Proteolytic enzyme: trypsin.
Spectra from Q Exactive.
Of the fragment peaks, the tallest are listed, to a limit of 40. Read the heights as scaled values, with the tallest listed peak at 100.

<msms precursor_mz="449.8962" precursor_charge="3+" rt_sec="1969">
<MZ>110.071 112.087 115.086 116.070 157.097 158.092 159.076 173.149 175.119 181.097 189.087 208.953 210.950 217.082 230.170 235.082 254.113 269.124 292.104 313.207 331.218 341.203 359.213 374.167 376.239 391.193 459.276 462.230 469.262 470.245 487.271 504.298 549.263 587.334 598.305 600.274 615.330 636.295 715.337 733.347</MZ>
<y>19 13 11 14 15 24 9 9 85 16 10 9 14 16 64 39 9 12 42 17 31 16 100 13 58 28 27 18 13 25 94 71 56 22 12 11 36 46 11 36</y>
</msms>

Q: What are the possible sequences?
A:
1) [TMT6plex]-EQQPSSASER [high]

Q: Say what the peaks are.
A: y1 at 175.119, y3 at 391.193, y4 at 462.230, y5 at 549.263, y6 at 636.295, y7 at 733.347, b1 at 359.213, b2 at 487.271, b3 at 615.330, y1-NH3 at 158.092, y3-NH3 at 374.167, y7-H2O at 715.337, b2-H2O at 469.262, b2-NH3 at 470.245, b3-NH3 at 598.305, a1 at 331.218, a2 at 459.276, a3 at 587.334, SA internal at 159.076, SE-CO internal at 189.087, SE internal at 217.082, Imm-R-NH3 at 112.087, cleaved tag at 230.170

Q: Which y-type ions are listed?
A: y1, y3, y4, y5, y6 and y7.